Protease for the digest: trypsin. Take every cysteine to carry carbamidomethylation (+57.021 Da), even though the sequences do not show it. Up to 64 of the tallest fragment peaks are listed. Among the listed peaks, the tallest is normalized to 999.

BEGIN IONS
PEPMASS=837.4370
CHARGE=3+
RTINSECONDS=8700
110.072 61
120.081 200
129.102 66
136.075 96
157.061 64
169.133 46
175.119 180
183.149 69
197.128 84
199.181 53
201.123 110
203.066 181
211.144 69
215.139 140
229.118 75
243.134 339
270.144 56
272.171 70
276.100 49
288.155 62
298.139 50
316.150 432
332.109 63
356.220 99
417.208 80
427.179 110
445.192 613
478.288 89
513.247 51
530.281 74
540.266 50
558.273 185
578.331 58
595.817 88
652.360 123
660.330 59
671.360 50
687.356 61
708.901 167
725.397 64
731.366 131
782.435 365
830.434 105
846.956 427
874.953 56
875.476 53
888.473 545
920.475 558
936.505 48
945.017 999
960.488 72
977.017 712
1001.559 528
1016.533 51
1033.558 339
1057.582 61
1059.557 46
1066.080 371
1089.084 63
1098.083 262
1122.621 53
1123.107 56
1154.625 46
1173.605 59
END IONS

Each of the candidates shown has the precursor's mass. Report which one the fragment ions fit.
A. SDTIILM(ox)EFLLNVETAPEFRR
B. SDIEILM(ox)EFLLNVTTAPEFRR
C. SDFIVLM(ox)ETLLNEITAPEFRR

B, i.e. SDIEILM(ox)EFLLNVTTAPEFRR. The b and y ion matches total 5 for A, 17 for B and 4 for C.

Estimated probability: 0.99
Annotated peaks: Imm-F 120.081 | y1 175.119 | int. VT 201.123 | b2 203.066 | int. IE-CO 215.139 | int. DI 229.118 | int. IE 243.134 | int. TAP 270.144 | a3 288.155 | b3-H2O 298.139 | b3 316.150 | int. IEI 356.220 | b4-H2O 427.179 | b4 445.192 | y3 478.288 | y9-NH3^2+ 530.281 | b5-H2O 540.266 | b5 558.273 | y10^2+ 595.817 | y11^2+ 652.360 | b6 671.360 | y5-NH3 687.356 | y12^2+ 708.901 | y13^2+ 782.435 | y14^2+ 846.956 | y15-CH4SO^2+ 888.473 | y15^2+ 920.475 | y16-CH4SO^2+ 945.017 | y8-NH3 960.488 | y16^2+ 977.017 | y17-CH4SO^2+ 1001.559 | y17^2+ 1033.558 | y9-NH3 1059.557 | y18-CH4SO^2+ 1066.080 | y18^2+ 1098.083 | y19-CH4SO^2+ 1122.621 | y19^2+ 1154.625 | y10-NH3 1173.605